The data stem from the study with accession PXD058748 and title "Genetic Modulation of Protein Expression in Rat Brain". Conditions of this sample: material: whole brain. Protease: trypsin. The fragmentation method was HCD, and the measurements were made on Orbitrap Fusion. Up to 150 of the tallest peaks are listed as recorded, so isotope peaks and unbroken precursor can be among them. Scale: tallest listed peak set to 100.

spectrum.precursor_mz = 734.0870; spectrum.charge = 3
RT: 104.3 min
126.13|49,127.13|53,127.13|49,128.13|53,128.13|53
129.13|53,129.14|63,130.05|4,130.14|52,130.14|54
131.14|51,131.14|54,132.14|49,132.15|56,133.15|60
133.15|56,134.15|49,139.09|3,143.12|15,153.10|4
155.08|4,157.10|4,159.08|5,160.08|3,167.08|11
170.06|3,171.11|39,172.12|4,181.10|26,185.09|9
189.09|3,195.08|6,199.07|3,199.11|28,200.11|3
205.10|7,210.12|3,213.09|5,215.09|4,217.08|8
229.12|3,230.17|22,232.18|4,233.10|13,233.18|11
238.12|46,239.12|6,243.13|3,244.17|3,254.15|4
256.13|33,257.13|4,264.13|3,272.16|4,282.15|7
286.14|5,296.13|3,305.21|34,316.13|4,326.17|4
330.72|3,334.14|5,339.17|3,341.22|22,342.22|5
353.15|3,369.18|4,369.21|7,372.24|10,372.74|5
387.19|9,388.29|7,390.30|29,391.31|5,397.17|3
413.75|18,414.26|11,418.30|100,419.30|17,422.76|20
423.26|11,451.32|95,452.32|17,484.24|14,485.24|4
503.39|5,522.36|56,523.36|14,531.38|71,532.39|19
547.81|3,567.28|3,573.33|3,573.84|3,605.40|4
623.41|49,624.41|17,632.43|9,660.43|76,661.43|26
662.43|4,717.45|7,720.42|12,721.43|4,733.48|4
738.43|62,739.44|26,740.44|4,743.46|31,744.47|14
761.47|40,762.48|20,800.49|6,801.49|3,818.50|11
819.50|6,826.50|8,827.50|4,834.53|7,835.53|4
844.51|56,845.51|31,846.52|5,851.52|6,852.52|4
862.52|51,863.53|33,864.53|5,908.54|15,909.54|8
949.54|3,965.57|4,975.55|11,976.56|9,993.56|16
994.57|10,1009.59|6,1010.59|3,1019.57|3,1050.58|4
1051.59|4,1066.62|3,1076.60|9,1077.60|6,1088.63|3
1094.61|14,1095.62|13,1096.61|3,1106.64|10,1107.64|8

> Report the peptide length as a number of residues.
Length: 15 residues.

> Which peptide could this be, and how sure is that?
  [+304.2071]-ILETTMTPTGIDTAK[+304.2071], secure, 99%

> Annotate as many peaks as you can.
{"126.13": "tag reporter", "127.13": "tag reporter", "127.13": "tag reporter", "128.13": "tag reporter", "128.13": "tag reporter", "129.13": "tag reporter", "129.14": "tag reporter", "130.14": "tag reporter", "130.14": "tag reporter", "131.14": "tag reporter", "131.14": "tag reporter", "132.14": "tag reporter", "132.15": "tag reporter", "133.15": "tag reporter", "133.15": "tag reporter", "134.15": "tag reporter", "143.12": "int. GI-CO", "159.08": "int. TG", "171.11": "int. GI", "172.12": "int. GI M+1", "181.10": "int. TP-H2O", "189.09": "int. DT-CO", "199.07": "int. DT-H2O", "199.11": "int. TP", "200.11": "int. TP M+1", "205.10": "int. TM-CO", "215.09": "int. TM-H2O", "217.08": "int. DT", "229.12": "int. ID", "233.10": "int. TM", "238.12": "int. PTG-H2O", "239.12": "int. PTG-H2O M+1", "243.13": "int. LE", "254.15": "int. TGI-H2O", "256.13": "int. PTG", "257.13": "int. PTG M+1", "272.16": "int. TGI", "286.14": "int. GID", "305.21": "cleaved tag", "316.13": "int. TTM-H2O", "334.14": "int. TTM", "369.21": "int. PTGI", "387.19": "int. TGID", "390.30": "a(1)", "391.31": "a(1) M+1", "418.30": "b(1)", "419.30": "b(1) M+1", "451.32": "y(1)", "452.32": "y(1) M+1", "484.24": "int. PTGID", "485.24": "int. PTGID M+1", "503.39": "a(2)", "522.36": "y(2)", "523.36": "y(2) M+1", "531.38": "b(2)", "532.39": "b(2) M+1", "605.40": "y(3)-H2O", "623.41": "y(3)", "624.41": "y(3) M+1", "632.43": "a(3)", "660.43": "b(3)", "661.43": "b(3) M+1", "662.43": "b(3) M+2", "720.42": "y(4)-H2O", "721.43": "y(4)-H2O M+1", "733.48": "a(4)", "738.43": "y(4)", "739.44": "y(4) M+1", "740.44": "y(4) M+2", "743.46": "b(4)-H2O", "744.47": "b(4)-H2O M+1", "761.47": "b(4)", "762.48": "b(4) M+1", "834.53": "a(5)", "835.53": "a(5) M+1", "844.51": "b(5)-H2O", "845.51": "b(5)-H2O M+1", "846.52": "b(5)-H2O M+2", "851.52": "y(5)", "852.52": "y(5) M+1", "862.52": "b(5)", "863.53": "b(5) M+1", "864.53": "b(5) M+2", "908.54": "y(6)", "909.54": "y(6) M+1", "965.57": "a(6)", "975.55": "b(6)-H2O", "976.56": "b(6)-H2O M+1", "993.56": "b(6)", "994.57": "b(6) M+1", "1009.59": "y(7)", "1010.59": "y(7) M+1", "1066.62": "a(7)", "1076.60": "b(7)-H2O", "1077.60": "b(7)-H2O M+1", "1088.63": "y(8)-H2O", "1094.61": "b(7)", "1095.62": "b(7) M+1", "1096.61": "b(7) M+2", "1106.64": "y(8)", "1107.64": "y(8) M+1"}